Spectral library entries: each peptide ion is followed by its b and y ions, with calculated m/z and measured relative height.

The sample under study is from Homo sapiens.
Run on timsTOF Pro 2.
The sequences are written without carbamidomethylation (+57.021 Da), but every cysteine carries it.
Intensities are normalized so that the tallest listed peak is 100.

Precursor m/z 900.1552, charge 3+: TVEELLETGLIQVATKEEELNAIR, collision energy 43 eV
```text
1007.544 100 = y18(2+)
459.209 95 = b4
943.023 77 = y17(2+)
1372.743 75 = y12
892.499 73 = y16(2+)
1101.590 73 = y9
915.467 64 = b8
1249.671 64 = y22(2+)
973.495 62 = y8
637.341 57 = y11(2+)
750.904 55 = y13(2+)
1202.638 48 = y10
1085.573 41 = b10
1326.715 38 = b12
1273.675 36 = y11
1064.086 23 = y19(2+)
572.293 21 = b5
1185.150 20 = y21(2+)
586.367 18 = y5
```

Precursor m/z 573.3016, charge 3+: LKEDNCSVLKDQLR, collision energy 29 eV
```text
738.859 100 = y12(2+)
530.261 49 = b9(2+)
616.824 46 = y10(2+)
416.262 39 = y3
802.907 39 = y13(2+)
531.289 37 = y4
772.468 36 = y6
559.803 34 = y9(2+)
479.788 34 = y8(2+)
946.430 31 = b8
674.338 30 = y11(2+)
600.299 27 = b5
871.536 24 = y7
371.229 19 = b3
288.203 16 = y2
659.383 9 = y5
1232.642 8 = y10
958.568 7 = y8
```

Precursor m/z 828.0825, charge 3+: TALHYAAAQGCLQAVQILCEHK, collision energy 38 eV
```text
284.172 100 = y2
927.472 83 = y7
573.245 67 = y4
572.764 64 = b11(2+)
513.774 60 = y8(2+)
778.390 59 = y13(2+)
948.975 54 = y17(2+)
657.336 53 = b6
669.864 49 = y11(2+)
586.298 48 = b5
464.239 47 = y7(2+)
613.322 47 = y10(2+)
1144.520 44 = b11
1555.769 44 = y13
464.238 43 = b9(2+)
799.410 43 = b8
728.854 37 = b14(2+)
1026.540 37 = y8
413.214 36 = y3
629.306 33 = b12(2+)
877.937 32 = y15(2+)
799.413 31 = y6
728.373 29 = b7
492.749 27 = b10(2+)
778.388 26 = b15(2+)
984.490 25 = b10
1225.636 25 = y10
549.292 24 = y9(2+)
1097.577 23 = y9
927.468 22 = b9
842.417 21 = b16(2+)
1338.720 21 = y11
1155.578 20 = y20(2+)
1257.604 20 = b12
423.235 19 = b4
686.329 19 = y5
749.879 17 = y12(2+)
1030.506 17 = y18(2+)
1498.750 16 = y12
913.456 16 = y16(2+)
955.501 10 = b18(2+)
1385.663 10 = b13
693.335 8 = b13(2+)
842.419 8 = y14(2+)
```

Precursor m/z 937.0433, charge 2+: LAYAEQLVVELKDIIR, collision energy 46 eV
```text
985.604 100 = y8
676.330 96 = b6
1325.815 77 = y11
401.287 72 = y3
419.229 53 = b4
888.483 47 = b8
516.314 44 = y4
1197.757 39 = y10
644.409 19 = y5
1084.672 19 = y9
789.414 18 = b7
886.536 18 = y7
```

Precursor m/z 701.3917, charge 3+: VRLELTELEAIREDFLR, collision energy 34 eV
```text
776.938 100 = b13(2+)
802.936 74 = y13(2+)
923.999 63 = y15(2+)
498.303 59 = b4
631.349 49 = y10(2+)
435.271 48 = y3
835.442 48 = y6
550.298 44 = y4
907.986 44 = b15(2+)
867.457 40 = y14(2+)
288.203 39 = y2
712.417 39 = b12(2+)
948.526 32 = y7
964.528 32 = b16(2+)
841.478 30 = b7
634.366 28 = b11(2+)
834.452 22 = b14(2+)
574.807 20 = y9(2+)
954.562 12 = b8
679.341 11 = y5
510.285 9 = y8(2+)
1083.604 9 = b9
```

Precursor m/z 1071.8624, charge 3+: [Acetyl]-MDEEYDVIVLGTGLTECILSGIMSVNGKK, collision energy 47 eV
```text
1037.413 100 = b8
547.170 55 = b4
924.329 53 = b7
1195.163 53 = y23(2+)
418.128 46 = b3
1577.740 37 = b14
```